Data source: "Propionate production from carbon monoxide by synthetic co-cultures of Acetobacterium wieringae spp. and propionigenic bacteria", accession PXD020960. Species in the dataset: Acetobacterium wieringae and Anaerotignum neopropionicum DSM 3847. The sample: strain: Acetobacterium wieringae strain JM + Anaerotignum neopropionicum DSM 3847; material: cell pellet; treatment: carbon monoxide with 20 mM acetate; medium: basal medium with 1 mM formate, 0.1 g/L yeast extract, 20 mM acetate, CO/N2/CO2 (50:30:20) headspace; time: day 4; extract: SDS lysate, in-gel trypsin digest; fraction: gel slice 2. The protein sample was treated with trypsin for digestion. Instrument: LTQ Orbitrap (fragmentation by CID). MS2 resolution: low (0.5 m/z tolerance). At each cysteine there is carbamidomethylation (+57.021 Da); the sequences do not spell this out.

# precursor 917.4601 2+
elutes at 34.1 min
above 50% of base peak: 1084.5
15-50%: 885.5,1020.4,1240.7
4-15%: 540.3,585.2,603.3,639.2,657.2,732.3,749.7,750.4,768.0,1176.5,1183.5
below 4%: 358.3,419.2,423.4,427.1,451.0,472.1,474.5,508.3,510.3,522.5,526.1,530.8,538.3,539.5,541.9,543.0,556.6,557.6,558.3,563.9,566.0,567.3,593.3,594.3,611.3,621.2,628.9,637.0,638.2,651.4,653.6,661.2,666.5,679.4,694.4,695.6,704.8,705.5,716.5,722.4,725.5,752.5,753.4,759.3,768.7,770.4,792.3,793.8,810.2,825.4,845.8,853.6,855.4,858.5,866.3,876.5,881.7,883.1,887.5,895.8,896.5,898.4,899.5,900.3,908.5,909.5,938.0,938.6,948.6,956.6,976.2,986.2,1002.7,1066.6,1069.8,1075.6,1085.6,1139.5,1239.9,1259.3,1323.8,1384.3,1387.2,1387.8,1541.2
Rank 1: LADFFGVPEYSM(ox)SVKK
Estimated confidence: firm, 99%
Also possible: n/a
Chemical formula: C85H128N18O25S; Calculated mass: 1832.9019 Da; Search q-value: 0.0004; Residues the ladder does not order: L1-D3, P8-E9, S11-K16
Explained peaks:
m/z 594.3: b5
m/z 651.4: b6
m/z 695.6: y6
m/z 732.3: b7-H2O
m/z 750.4: b7
m/z 768.0: y13 2+
m/z 858.5: y7
m/z 908.5: precursor-H2O 2+
m/z 1066.6: y9-H2O
m/z 1084.5: y9
m/z 1085.6: y9 iso1
m/z 1183.5: y10
m/z 1240.7: y11
m/z 1387.8: y12